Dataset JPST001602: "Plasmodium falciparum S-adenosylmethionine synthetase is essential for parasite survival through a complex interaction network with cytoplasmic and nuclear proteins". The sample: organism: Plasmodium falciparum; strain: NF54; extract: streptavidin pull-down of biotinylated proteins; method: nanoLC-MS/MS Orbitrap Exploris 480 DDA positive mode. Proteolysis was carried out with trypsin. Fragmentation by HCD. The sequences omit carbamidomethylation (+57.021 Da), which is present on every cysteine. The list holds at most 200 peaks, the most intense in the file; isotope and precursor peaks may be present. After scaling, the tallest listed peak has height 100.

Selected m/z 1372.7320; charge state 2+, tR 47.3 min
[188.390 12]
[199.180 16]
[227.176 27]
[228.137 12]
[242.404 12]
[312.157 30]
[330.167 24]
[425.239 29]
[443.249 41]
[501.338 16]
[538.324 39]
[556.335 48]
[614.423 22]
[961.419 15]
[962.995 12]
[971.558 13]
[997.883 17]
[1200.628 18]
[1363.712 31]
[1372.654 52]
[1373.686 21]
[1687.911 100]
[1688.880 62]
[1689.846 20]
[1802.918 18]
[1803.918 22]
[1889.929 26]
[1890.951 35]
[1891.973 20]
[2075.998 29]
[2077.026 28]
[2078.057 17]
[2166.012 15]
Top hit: IIIDTLWSDPINYNDELDLQLLK - 90%
Mods: none
Intensity explained: 56%
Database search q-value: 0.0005
Precursor neutral mass: 2743.449 Da
Residues whose order the peaks leave open: I3-T5, P10-N12, N14-D18, Q20-K23
Fragment ions:
1687.911,y14
556.335,b5
443.249,IIDT internal
538.324,b5-H2O
1363.712,y11
312.157,IDT-H2O internal
2075.998,y17
227.176,b2
1889.929,y16
330.167,IDT internal
614.423,y5
1803.918,y15 iso1
1802.918,y15
1200.628,y10
199.180,a2
501.338,y4